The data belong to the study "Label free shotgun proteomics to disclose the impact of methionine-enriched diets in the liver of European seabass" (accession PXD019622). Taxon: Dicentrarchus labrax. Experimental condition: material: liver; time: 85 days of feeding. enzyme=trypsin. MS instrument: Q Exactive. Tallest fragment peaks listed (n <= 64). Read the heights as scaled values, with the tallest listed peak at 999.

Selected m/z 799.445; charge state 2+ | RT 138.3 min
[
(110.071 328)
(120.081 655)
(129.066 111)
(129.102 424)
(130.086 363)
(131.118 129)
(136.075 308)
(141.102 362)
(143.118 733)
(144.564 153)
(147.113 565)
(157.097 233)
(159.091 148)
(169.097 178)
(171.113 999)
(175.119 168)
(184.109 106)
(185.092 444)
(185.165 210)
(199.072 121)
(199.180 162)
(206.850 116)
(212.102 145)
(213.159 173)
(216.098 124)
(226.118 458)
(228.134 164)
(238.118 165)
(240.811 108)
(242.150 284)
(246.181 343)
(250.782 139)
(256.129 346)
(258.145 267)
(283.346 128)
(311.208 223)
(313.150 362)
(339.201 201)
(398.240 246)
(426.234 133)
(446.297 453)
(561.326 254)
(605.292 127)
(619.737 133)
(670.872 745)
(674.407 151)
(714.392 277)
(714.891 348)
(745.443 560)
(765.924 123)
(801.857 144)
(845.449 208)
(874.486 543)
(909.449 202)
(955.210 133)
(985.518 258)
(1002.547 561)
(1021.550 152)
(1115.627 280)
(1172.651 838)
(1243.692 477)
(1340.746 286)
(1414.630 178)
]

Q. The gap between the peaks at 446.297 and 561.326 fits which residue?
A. For a gap of 115.029, the match is aspartate (D), with residue mass 115.027.

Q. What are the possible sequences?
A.
* AVSPAGLQEAIDSLVK (confidence 0.99)

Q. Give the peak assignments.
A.
129.066 → internal AG
129.102 → y1-H2O+
130.086 → y1-NH3+
141.102 → internal PA-CO
143.118 → a2+
147.113 → y1+
157.097 → internal SP-CO
169.097 → internal PA
171.113 → b2+
185.092 → internal SP
185.165 → internal LV-CO
213.159 → internal LV
226.118 → internal PAG
238.118 → internal SPA-H2O
242.150 → internal LQ
246.181 → y2+
256.129 → internal SPA
258.145 → b3+
313.150 → internal SPAG
339.201 → internal PAGL
398.240 → a5+
426.234 → b5+
446.297 → y4+
561.326 → y5+
670.872 → y13++
674.407 → y6+
714.392 → y14++
714.891 → y14++ isotope
745.443 → y7+
874.486 → y8+
985.518 → y9-NH3+
1002.547 → y9+
1115.627 → y10+
1172.651 → y11+
1243.692 → y12+
1340.746 → y13+

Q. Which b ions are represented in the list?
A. b2, b3 and b5.

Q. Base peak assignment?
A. Peak at m/z 171.113, assigned b2+: the first 2 residues (AV), charge 1+.